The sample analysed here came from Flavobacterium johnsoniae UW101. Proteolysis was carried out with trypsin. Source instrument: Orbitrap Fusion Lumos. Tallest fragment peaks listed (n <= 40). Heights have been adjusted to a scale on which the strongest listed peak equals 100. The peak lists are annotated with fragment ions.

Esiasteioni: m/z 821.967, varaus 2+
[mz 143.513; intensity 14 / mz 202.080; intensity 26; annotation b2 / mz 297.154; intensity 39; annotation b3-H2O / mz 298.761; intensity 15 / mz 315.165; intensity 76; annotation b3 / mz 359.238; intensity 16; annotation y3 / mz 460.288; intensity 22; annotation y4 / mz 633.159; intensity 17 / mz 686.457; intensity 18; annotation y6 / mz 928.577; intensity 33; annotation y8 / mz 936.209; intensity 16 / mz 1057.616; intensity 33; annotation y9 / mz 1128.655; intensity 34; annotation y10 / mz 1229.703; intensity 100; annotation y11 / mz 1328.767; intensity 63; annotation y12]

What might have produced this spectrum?
NSIVTAEIELLTAIR - 0.99

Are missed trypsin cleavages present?
No missed sites.